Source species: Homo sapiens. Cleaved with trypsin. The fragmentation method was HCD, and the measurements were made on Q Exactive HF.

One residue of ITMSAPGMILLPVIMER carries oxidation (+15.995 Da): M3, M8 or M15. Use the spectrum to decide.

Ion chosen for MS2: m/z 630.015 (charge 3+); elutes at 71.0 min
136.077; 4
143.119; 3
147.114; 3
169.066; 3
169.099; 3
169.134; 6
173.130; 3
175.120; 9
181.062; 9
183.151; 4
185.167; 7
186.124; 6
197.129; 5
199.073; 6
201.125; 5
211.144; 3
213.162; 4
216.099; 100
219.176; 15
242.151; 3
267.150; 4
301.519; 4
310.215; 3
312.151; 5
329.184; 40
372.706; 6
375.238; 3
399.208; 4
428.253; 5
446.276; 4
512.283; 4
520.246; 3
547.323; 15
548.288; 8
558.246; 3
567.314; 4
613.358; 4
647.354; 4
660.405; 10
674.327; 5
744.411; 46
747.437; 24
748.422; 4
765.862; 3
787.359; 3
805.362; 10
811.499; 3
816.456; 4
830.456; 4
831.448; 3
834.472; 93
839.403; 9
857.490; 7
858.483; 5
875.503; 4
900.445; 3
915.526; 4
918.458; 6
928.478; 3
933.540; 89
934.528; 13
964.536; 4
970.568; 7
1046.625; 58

M3 accounts for b5 at 520.246 and b7 at 674.327, which M8 cannot do. The site that agrees with y4 at 548.288, y6 at 744.411 and b8 at 805.362 is M3 and not M15. The modification resides on M3; written in full, ITM(ox)SAPGMILLPVIMER.

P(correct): 95%
Runners-up: ITMSAPGM(ox)ILLPVIMER, probability 5%
Assignments, taking the likeliest candidate: 175.120 y1 | 548.288 y4 | 647.354 y5 | 744.411 y6 | 372.706 y6++ | 857.490 y7 | 970.568 y8 | 520.246 b5 | 674.327 b7 | 805.362 b8 | 918.458 b9 | 197.129 b2-H2O | 787.359 b8-H2O | 900.445 b9-H2O